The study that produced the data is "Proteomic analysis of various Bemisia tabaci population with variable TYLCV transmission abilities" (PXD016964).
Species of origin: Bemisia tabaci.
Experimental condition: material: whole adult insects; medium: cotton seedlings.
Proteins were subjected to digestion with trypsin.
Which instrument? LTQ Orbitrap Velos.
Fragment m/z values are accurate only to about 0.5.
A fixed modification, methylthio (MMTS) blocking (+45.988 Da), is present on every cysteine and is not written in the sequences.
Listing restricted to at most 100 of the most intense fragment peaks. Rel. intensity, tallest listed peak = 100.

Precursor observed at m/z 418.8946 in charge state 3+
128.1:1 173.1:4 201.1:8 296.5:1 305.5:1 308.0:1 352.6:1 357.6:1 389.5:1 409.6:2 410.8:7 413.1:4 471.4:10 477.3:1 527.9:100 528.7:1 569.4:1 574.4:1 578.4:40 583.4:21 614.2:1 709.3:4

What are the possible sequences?
#1 VTIDIVHGDSAK (prob. 99%)

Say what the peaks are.
471.4 y9++ | 527.9 y10++ | 578.4 y11++ | 201.1 b2+ | 173.1 a2+ | 413.1 precursor-H2O+++

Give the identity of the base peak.
mz=527.9; ion=y10++; description=the last 10 residues (IDIVHGDSAK), charge 2+

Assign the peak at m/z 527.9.
That peak, m/z 527.9, is y10++: the last 10 residues (IDIVHGDSAK), charge 2+.

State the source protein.
Translation initiation factor IF-3 (BEMITA_LOCUS5882, A0A9P0F0J1), residues 193 to 204.

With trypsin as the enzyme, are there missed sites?
Zero.